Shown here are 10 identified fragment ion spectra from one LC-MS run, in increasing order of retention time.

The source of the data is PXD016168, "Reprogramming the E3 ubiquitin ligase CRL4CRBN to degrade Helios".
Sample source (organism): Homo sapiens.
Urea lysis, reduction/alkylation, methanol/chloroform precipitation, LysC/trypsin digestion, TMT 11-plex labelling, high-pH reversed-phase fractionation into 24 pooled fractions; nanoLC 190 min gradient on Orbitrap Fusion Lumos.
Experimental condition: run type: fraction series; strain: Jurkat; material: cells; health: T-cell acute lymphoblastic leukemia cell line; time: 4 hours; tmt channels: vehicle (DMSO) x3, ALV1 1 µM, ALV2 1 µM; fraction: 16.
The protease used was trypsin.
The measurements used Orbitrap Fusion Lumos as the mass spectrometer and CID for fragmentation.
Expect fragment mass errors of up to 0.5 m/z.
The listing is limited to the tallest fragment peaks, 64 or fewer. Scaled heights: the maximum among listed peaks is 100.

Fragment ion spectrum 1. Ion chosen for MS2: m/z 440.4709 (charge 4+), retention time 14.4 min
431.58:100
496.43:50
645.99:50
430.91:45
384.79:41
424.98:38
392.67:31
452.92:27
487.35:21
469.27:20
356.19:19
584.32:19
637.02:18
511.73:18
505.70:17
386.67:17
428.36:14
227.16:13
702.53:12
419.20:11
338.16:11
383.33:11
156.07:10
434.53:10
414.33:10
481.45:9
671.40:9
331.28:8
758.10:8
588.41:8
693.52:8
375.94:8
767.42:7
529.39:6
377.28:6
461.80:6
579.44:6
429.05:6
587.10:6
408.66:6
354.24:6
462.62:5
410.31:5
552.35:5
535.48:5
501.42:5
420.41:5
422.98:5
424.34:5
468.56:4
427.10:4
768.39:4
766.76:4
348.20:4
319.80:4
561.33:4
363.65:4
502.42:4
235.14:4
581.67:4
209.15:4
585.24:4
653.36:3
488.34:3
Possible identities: {"(+229.16)-AISHEHSPSDLEAH": 0.99}
Matched intensity: 57%
Bond coverage: 12 of 13
Protein's organism: Homo sapiens
Neutral mass: 1757.854 Da
Interpreted peaks: y1 = 156.07, y2-H2O = 209.15, y2 = 227.16, y3-H2O = 338.16, y3 = 356.19, y7++ = 384.79, b9+++ = 392.67, b2 = 414.33, y8-H2O++ = 419.20, y8++ = 428.36, b10+++ = 430.91, b6++ = 452.92, y4 = 469.27, b7-H2O++ or y13+++ = 487.35, b7++ = 496.43, b3 = 501.42, b12+++ = 511.73, y10++ = 561.33, y5 = 584.32, y5 isotope = 585.24, b9++ = 588.41, b10-H2O++ = 637.02, b10++ = 645.99, y6-H2O = 653.36, y6 = 671.40, b11++ = 702.53, b5 = 767.42

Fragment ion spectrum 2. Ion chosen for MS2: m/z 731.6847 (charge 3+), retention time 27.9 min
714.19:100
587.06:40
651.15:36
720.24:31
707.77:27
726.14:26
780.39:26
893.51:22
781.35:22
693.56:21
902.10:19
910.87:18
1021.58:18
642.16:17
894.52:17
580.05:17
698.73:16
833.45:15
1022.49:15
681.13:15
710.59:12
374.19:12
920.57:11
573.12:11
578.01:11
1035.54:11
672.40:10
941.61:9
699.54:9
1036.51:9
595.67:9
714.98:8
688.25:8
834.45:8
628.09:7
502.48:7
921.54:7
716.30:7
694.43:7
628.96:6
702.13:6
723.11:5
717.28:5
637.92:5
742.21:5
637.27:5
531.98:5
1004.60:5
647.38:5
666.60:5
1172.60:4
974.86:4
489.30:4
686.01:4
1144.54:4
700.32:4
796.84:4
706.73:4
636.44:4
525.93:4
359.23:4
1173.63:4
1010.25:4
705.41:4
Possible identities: {"(+229.16)-ESSNSVSN(+0.98)HQLSGFDQAR": 0.95}
Matched intensity: 40%
Bond coverage: 12 of 17
Protein's organism: Homo sapiens
Neutral mass: 2192.032 Da
Interpreted peaks: b1 = 359.23, y3 = 374.19, y4 = 489.30, y10++ = 580.05, b9++ = 587.06, y5 = 636.44, y11++ = 637.27, b4 = 647.38, b10++ = 651.15, y12++ = 681.13, b11++ = 707.77, b5-H2O = 716.30, y7 = 780.39, b6 = 833.45, b6 isotope = 834.45, y8 = 893.51, b15++ = 910.87, b7 = 920.57, b7 isotope = 921.54, b17++ = 1010.25, y9 = 1021.58, b8 = 1035.54, b9 = 1172.60, b9 isotope = 1173.63

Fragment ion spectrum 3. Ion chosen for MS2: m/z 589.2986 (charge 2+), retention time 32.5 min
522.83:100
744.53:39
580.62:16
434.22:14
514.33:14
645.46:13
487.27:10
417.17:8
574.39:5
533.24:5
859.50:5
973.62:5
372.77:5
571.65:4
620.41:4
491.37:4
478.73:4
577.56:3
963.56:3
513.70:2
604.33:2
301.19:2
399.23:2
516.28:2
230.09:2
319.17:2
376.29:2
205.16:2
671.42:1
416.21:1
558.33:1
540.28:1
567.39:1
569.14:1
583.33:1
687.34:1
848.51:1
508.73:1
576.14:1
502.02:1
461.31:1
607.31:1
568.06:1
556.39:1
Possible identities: {"(+229.16)-SGSLAVDNAD": 0.99}
Matched intensity: 39%
Bond coverage: 5 of 9
Protein's organism: Homo sapiens
Neutral mass: 1176.583 Da
Interpreted peaks: y2 = 205.16, y3-H2O = 301.19, y3 = 319.17, y4-NH3 = 417.17, y4 = 434.22, y5 = 533.24, b4 = 574.39, precursor-H2O++ = 580.62, y6 = 604.33, b5 = 645.46, b6 = 744.53, b7 = 859.50, b8 = 973.62

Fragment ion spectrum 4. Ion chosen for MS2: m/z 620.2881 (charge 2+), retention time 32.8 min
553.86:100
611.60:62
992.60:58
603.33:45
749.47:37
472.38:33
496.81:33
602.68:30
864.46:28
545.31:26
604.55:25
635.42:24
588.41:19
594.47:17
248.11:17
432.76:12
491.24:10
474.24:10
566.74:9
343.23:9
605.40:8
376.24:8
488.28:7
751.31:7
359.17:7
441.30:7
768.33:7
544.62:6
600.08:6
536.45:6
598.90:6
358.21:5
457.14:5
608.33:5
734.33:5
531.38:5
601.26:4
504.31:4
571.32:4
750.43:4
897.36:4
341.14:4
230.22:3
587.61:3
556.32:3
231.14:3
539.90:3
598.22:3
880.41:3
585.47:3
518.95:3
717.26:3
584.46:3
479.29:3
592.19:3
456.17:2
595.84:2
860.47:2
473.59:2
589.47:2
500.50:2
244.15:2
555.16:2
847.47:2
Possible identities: {"(+229.16)-IEYNDQND": 0.99}
Matched intensity: 43%
Bond coverage: 6 of 7
Protein's organism: Homo sapiens
Neutral mass: 1238.562 Da
Interpreted peaks: y2-H2O = 230.22, y2 = 248.11, b1 = 343.23, y3-H2O = 358.21, y3-NH3 = 359.17, y3 = 376.24, b2 = 472.38, y4-NH3 = 474.24, y4 = 491.24, precursor-H2O++ = 611.60, b3 = 635.42, b4 = 749.47, b4 isotope = 750.43, y6-NH3 = 751.31, y6 = 768.33, b5-NH3 = 847.47, b5 = 864.46, y7-NH3 = 880.41, y7 = 897.36, b6 = 992.60

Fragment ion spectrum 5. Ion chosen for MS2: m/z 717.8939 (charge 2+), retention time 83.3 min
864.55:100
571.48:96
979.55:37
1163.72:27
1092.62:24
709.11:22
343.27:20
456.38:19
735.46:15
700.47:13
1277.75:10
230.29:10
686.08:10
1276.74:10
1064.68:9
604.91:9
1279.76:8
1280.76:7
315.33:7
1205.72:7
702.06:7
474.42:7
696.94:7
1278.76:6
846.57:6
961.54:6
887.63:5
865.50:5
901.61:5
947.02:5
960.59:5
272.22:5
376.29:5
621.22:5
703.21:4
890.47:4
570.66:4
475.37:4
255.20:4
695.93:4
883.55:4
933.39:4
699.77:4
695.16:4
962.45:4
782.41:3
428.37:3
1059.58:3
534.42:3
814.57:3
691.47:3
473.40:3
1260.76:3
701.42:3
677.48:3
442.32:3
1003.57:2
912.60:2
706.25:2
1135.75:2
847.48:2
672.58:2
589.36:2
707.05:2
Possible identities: {"(+229.16)-LLN(+0.98)ENSYVPR": 0.99}
Matched intensity: 70%
Bond coverage: 9 of 9
Protein's organism: Homo sapiens
Neutral mass: 1433.773 Da
Interpreted peaks: y2-NH3 = 255.20, y2 = 272.22, a1 = 315.33, b1 = 343.27, a2 = 428.37, b2 = 456.38, y4 = 534.42, b3 = 571.48, a4 = 672.58, b4 = 700.47, b4 isotope = 701.42, precursor-H2O++ = 709.11, y6 = 735.46, b5 = 814.57, y7-H2O = 846.57, y7 = 864.55, y7 isotope = 865.50, b6-H2O = 883.55, b6 = 901.61, y8-H2O = 961.54, y8 = 979.55, b7 = 1064.68, y9 = 1092.62, a8 = 1135.75, b8 = 1163.72, b9 = 1260.76

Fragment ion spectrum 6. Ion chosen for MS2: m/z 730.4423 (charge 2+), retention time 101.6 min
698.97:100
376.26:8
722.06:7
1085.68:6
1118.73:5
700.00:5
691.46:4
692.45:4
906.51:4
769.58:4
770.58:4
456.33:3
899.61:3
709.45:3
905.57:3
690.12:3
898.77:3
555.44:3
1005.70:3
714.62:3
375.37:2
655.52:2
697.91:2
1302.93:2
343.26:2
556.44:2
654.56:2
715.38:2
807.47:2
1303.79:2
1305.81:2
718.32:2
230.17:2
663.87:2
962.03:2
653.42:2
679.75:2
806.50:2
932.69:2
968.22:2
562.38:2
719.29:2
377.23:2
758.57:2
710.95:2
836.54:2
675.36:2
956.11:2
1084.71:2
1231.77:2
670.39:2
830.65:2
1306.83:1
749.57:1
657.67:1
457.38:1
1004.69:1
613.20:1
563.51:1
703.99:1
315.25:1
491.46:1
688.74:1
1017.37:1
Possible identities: {"(+229.16)-ILVVDEADK(+229.16)": 0.90}
Matched intensity: 13%
Bond coverage: 7 of 8
Protein's organism: Homo sapiens
Neutral mass: 1458.870 Da
Interpreted peaks: b1 = 343.26, y1 = 376.26, y1 isotope = 377.23, b2 = 456.33, b2 isotope = 457.38, b3 = 555.44, y3 = 562.38, b4 = 654.56, y4 = 691.46, b5 = 769.58, y6 = 905.57

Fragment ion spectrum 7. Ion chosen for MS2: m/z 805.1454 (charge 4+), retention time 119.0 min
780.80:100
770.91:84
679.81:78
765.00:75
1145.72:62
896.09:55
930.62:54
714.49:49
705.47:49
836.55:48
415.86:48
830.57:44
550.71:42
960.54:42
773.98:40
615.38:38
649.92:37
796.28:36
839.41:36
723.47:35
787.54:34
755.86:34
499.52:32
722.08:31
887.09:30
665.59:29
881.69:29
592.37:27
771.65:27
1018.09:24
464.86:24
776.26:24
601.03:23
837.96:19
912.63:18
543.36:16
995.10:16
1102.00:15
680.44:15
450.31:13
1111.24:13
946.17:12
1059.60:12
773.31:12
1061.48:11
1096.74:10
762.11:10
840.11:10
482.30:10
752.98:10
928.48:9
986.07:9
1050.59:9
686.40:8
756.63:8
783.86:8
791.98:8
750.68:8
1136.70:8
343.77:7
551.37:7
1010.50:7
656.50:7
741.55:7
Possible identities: {"(+229.16)-DHFGLEGDEESTMLEDSVS(+79.97)PK(+229.16)K(+229.16)": 0.98}
Matched intensity: 69%
Bond coverage: 15 of 21
Protein's organism: Homo sapiens
Neutral mass: 3216.552 Da
Interpreted peaks: b4++ = 343.77, y3++ = 415.86, y4-H3PO4++ = 450.31, b6++ = 464.86, b2 = 482.30, y4++ = 499.52, y6-H3PO4++ = 543.36, b8++ = 550.71, y6++ = 592.37, b9++ = 615.38, y7++ = 649.92, y8-H3PO4++ = 665.59, b10++ = 679.81, b4 = 686.40, y8++ or b11-H2O++ = 714.49, b11++ = 723.47, b12++ = 773.98, precursor-H3PO4++++ = 780.80, y3 = 830.57, y10++ = 836.55, y11-H3PO4++ = 837.96, b13++ = 839.41, y12-H3PO4++ = 881.69, y11++ = 887.09, b14++ = 896.09, b6 = 928.48, y12++ = 930.62, y13-H3PO4++ = 946.17, b15++ = 960.54, y13-H2O++ = 986.07, y13++ = 995.10, y14-H3PO4++ = 1010.50, b16++ = 1018.09, y14-H2O++ = 1050.59, y14++ = 1059.60, b17++ = 1061.48, y5 = 1096.74, b18-H2O++ = 1102.00, b18++ = 1111.24, y16-H2O++ = 1136.70, y16++ or b19-H3PO4++ = 1145.72

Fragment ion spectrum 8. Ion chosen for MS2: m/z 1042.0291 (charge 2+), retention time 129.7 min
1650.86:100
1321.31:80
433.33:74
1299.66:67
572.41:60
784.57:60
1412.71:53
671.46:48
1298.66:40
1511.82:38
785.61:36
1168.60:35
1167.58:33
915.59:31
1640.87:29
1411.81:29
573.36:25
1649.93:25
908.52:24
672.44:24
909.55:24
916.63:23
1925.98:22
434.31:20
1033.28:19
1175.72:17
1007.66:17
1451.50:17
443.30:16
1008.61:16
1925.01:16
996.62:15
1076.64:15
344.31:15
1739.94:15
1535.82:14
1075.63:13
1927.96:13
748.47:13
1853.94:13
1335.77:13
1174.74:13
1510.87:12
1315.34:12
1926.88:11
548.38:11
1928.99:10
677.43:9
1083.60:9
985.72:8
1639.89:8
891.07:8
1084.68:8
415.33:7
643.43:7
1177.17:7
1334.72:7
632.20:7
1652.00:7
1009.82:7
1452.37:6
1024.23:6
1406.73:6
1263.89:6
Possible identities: {"(+229.16)-NVEVIMC(+57.02)VC(+57.02)AEDGK(+229.16) isolated at M+1": 0.99}
Matched intensity: 48%
Bond coverage: 12 of 13
Protein's organism: Homo sapiens
Neutral mass: 2082.044 Da (M+1 peak)
Interpreted peaks: b1 = 344.31, y2 = 433.33, y2 isotope = 434.31, b2 = 443.30, y3 = 548.38, b3 = 572.41, b3 isotope = 573.36, a4 = 643.43, b4 = 671.46, b4 isotope = 672.44, y4 = 677.43, y5 = 748.47, b5 = 784.57, b5 isotope = 785.61, y6 = 908.52, b6 = 915.59, b6 isotope = 916.63, y7 = 1007.66, b7 = 1075.63, y8 = 1167.58, b8 = 1174.74, y9 = 1298.66, b9 = 1334.72, y10 = 1411.81, y11 = 1510.87, y12 = 1639.89, b12 = 1649.93

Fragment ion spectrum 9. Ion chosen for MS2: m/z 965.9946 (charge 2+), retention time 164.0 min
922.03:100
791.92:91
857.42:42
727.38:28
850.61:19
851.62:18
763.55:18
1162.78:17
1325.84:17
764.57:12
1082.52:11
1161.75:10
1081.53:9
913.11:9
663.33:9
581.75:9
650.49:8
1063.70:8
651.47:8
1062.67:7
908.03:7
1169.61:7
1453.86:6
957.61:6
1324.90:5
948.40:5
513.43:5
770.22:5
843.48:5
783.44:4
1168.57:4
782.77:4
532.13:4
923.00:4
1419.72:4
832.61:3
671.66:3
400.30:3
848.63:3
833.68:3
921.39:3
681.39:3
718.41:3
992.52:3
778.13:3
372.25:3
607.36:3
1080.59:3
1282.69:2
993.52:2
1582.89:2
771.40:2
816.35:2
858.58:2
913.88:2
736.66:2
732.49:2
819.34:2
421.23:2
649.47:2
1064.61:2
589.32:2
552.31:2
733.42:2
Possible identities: {"(+229.16)-GILHLSPDVYQEMEA": 0.99}
Matched intensity: 42%
Bond coverage: 10 of 14
Protein's organism: Homo sapiens
Neutral mass: 1929.975 Da
Interpreted peaks: a2 = 372.25, b2 = 400.30, b3 = 513.43, b9++ = 581.75, y5-H2O = 589.32, y5 = 607.36, b4 = 650.49, b5 = 763.55, y6 = 770.22, y6 isotope = 771.40, b12++ = 791.92, b6-H2O = 832.61, b6 = 850.61, b13++ = 857.42, b8 = 1062.67, y9 = 1081.53, b9 = 1161.75, y10 = 1168.57, b10 = 1324.90

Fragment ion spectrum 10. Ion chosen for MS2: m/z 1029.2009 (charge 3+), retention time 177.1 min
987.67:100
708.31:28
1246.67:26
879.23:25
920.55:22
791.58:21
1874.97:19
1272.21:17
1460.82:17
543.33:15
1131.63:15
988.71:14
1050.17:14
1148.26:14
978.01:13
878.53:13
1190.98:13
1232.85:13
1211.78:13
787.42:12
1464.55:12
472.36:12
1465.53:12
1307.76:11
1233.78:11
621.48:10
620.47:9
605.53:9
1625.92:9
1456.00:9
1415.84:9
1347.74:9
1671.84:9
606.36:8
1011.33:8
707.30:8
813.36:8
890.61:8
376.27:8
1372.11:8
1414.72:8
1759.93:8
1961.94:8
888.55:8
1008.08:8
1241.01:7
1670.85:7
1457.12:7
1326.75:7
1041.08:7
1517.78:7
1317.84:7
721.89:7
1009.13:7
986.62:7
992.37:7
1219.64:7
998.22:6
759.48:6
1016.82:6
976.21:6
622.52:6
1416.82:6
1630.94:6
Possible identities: {"(+229.16)-LEAPFTQDDTLGLEN(+0.98)SHPVWTQK(+229.16)": 0.99}
Matched intensity: 61%
Bond coverage: 19 of 22
Protein's organism: Homo sapiens
Neutral mass: 3084.581 Da
Interpreted peaks: y1 = 376.27, b2 = 472.36, b3 = 543.33, y3 = 605.53, b11-H2O++ = 721.89, b5 = 787.42, y4 = 791.58, y12++ = 813.36, b6 = 888.55, y5 = 890.61, y14++ = 920.55, y15++ = 978.01, y6 = 987.67, y6 isotope = 988.71, b17-H2O++ = 1041.08, b17++ = 1050.17, b8 = 1131.63, b19++ = 1148.26, y8 = 1211.78, b9 = 1246.67, y20++ = 1272.21, y21++ = 1307.76, y9 = 1326.75, b10 = 1347.74, y22++ = 1372.11, b11 = 1460.82, b12 = 1517.78, y12 = 1625.92, b13 = 1630.94, b14 = 1759.93, b15 = 1874.97, b16 = 1961.94